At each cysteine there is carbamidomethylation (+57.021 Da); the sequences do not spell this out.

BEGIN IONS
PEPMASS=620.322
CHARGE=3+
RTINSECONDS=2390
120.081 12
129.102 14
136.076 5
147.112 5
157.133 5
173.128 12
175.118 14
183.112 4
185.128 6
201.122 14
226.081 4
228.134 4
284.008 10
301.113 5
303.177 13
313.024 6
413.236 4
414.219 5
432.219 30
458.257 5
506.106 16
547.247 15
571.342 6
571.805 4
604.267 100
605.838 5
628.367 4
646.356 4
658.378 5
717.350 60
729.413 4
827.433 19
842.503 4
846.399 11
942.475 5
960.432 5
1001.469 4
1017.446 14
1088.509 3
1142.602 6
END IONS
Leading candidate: SLKELSLAGNELGDEGAR
Confidence: very strong
Elemental formula: C77H131N23O30 | Calculated mass: 1857.9432 Da | Species: Homo sapiens | Observed mass: 1857.944 Da
Matched peaks: 175.118 y1 | 303.177 y3 | 432.219 y4 | 547.247 y5 | 604.267 y6 | 717.350 y7 | 846.399 y8 | 960.432 y9 | 1017.446 y10 | 201.122 b2 | 458.257 b4 | 571.342 b5 | 658.378 b6 | 842.503 b8 | 1142.602 b11 | 571.805 b11(2+) | 183.112 b2-18 | 413.236 b8-17(2+) | 173.128 a2 | 157.133 int LA-28 | 185.128 int LA | 301.113 int GNE

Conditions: The biological material was derived from Homo sapiens. Fragmentation | HCD.